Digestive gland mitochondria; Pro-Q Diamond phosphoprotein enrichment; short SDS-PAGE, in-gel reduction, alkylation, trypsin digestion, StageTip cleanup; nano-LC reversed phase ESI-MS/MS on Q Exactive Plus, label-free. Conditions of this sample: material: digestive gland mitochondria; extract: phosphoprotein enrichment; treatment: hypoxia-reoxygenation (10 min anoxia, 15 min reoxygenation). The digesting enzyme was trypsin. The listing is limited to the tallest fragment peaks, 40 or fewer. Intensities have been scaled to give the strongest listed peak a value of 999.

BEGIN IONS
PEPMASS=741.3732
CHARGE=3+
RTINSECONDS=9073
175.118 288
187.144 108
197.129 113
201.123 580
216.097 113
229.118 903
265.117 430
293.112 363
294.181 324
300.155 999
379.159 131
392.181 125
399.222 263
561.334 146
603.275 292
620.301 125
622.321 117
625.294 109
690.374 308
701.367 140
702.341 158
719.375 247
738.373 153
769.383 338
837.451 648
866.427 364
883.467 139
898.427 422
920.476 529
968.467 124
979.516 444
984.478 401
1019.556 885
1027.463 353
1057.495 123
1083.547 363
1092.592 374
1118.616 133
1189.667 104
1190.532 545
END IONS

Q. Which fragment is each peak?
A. 1190.53 (y9); 898.43 (y7); 1027.46 (y8); 769.38 (y6); 294.18 (y2); 603.28 (b5-17); 719.38 (b6); 702.34 (b6-17); 701.37 (b6-18); 379.16 (internal SQY); 620.30 (b5); 622.32 (y5); 197.13 (y3^2+)

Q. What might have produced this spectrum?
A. QLSQYVVTIYEEFNDVFK
Assignment confidence: 0.99

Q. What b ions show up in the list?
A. b5 and b6.